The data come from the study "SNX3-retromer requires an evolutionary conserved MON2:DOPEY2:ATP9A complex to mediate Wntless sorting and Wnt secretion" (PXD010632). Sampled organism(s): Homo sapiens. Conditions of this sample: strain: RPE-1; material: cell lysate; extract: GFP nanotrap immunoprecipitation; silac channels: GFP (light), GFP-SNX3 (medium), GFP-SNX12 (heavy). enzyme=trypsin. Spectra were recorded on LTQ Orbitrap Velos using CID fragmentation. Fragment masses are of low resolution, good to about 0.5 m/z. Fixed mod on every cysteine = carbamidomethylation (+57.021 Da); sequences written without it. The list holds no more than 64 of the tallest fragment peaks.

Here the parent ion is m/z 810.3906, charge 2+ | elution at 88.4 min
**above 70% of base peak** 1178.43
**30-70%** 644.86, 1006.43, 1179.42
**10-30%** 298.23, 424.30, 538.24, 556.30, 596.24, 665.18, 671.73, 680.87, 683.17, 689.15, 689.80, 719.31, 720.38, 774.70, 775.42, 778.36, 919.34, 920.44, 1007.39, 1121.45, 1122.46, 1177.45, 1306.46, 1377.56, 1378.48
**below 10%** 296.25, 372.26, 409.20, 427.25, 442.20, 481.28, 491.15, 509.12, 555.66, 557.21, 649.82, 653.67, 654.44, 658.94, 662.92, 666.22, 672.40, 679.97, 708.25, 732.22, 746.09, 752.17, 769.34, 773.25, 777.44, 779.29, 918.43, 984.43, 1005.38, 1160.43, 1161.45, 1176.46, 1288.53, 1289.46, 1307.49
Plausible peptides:
1) EIAQGDSISYEEFK[Label:2H(4)]	0.99
Mods: a SILAC label on K14 | Backbone bonds with an ion: 10 of 13 | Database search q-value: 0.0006 | Species: Homo sapiens | Observed mass: 1618.767 Da | Stretches of unproven order: E1-I2, I8-S9, F13-K14
Peak assignments: 298.23 -> y2 | 409.20 -> y3-H2O | 427.25 -> y3 | 442.20 -> b4 | 481.28 -> b5-H2O | 538.24 -> y4-H2O | 556.30 -> y4 | 596.24 -> b6-H2O | 644.86 -> y11-H2O(2+) | 653.67 -> y11(2+) | 683.17 -> b7-H2O | 689.80 -> y12(2+) | 719.31 -> y5 | 720.38 -> y5 iso1 | 919.34 -> y7 | 920.44 -> y7 iso1 | 1006.43 -> y8 | 1007.39 -> y8 iso1 | 1121.45 -> y9 | 1122.46 -> y9 iso1 | 1160.43 -> y10-H2O | 1176.46 -> b11-NH3 | 1178.43 -> y10 | 1179.42 -> y10 iso1 | 1288.53 -> y11-H2O | 1289.46 -> y11-NH3 | 1306.46 -> y11 | 1307.49 -> y11 iso1 | 1377.56 -> y12 | 1378.48 -> y12 iso1